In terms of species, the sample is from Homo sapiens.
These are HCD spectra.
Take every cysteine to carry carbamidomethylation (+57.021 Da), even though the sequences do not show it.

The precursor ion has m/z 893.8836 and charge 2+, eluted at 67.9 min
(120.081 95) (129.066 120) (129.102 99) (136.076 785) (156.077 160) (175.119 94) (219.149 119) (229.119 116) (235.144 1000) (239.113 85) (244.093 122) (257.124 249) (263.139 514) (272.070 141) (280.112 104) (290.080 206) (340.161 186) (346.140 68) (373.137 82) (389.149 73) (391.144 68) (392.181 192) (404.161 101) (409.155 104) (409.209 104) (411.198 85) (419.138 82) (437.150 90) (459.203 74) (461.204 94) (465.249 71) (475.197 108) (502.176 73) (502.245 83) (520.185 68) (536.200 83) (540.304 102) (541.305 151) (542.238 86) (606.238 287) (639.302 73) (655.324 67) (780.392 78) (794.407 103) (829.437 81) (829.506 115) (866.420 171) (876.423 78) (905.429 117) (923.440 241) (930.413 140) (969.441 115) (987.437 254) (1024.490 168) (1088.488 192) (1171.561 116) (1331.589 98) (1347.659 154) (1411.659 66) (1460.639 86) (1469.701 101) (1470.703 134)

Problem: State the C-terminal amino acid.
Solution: That is threonine (T).

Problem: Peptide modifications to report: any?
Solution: Yes, oxidation on M13.

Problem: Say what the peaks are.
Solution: 235.144 a2, 136.076 Imm-Y, 263.139 b2, 606.238 y5, 987.437 y9, 257.124 y2, 923.440 y9-CH4SO, 290.080 int EC, 392.181 b3, 1088.488 y10, 340.161 y3-CH4SO, 866.420 y8-CH4SO, 1024.490 y10-CH4SO, 272.070 int EC-H2O, 930.413 y8, 1171.561 y11-CH4SO, 229.119 int VE, 475.197 y4, 409.155 int CFT, 404.161 y3, 1331.589 y12-CH4SO, 120.081 Imm-F, 437.150 int ECF, 1460.639 y13-CH4SO, 542.238 y5-CH4SO, 239.113 y2-H2O, 411.198 y4-CH4SO, 419.138 int ECF-H2O, 389.149 int VEC, 391.144 int CFT-H2O, 655.324 y6-CH4SO

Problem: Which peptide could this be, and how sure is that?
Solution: YVECFTGPNIMAM[Oxidation]HT
Est. probability: 0.90
Close rivals: YVECFTGPNIM[Oxidation]AMHT, 0.05
Localization is not certain.

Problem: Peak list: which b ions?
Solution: b2 and b3.

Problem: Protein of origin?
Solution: Phytanoyl-CoA dioxygenase, peroxisomal (PHYH, O14832), residues 142 to 156.

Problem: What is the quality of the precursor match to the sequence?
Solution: The calculated value is m/z 893.8835, and the resulting error is +0.1 ppm.